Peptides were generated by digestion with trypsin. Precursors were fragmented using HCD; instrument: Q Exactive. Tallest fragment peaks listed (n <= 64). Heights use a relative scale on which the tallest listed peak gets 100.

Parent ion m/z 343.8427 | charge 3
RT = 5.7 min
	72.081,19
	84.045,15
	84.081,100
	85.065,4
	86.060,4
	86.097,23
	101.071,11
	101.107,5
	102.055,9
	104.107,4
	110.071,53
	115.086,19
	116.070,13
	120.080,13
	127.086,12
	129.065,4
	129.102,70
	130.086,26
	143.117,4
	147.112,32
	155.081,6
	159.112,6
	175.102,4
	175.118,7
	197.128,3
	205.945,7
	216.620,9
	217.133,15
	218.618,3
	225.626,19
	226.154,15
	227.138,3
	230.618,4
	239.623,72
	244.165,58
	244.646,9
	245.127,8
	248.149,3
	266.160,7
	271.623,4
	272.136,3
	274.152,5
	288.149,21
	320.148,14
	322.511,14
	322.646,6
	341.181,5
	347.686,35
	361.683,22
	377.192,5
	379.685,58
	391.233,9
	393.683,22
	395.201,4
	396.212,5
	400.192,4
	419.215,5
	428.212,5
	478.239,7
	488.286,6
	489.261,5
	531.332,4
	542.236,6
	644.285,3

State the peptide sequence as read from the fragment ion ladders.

Precursor at m/z 343.8427 and 3+, hence neutral mass 1028.506 Da.

Reading the y ions from the C-terminus, with water plus a proton (19.018) as the start:
y1 147.112: +128.094 = K
y2 244.165: +97.053 = P
y3 391.233: +147.068 = F
y4 488.286: +97.053 = P
Last y ion to MH+: 541.23 = an unread stretch

b ions read from the N-terminal end; the starting point is a proton (1.007):
b2 266.160: +265.153 = a gap that may be H + K (this step gives no order)
b3 395.201: +129.041 = E
b4 542.236: +147.035 = M(+15.99)

What the steps support is (265.153 Da)EM[Oxidation]PFPK; they leave the rest open.

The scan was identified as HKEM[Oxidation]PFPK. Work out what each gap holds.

Gap 265.153 -> HK (265.154)
Calculated mass 1028.511 Da; observed 1028.506 Da.

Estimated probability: 0.99
Peak assignments: y1 at 147.112 | y2 at 244.165 | y3 at 391.233 | y4 at 488.286 | y4++ at 244.646 | b2 at 266.160 | b3 at 395.201 | b4 at 542.236 | b4++ at 271.623 | b5++ at 320.148 | b6++ at 393.683 | y1-H2O at 129.102 | y1-NH3 at 130.086 | y2-H2O at 226.154 | y2-NH3 at 227.138 | b2-H2O at 248.149 | b3-H2O at 377.192 | b4-CH4SO at 478.239 | parent-CH4SO+++ at 322.511 | imm E-H2O at 84.045 | imm K-NH3 at 84.081 | imm K at 101.107 | imm E at 102.055 | imm H at 110.071 | imm F at 120.080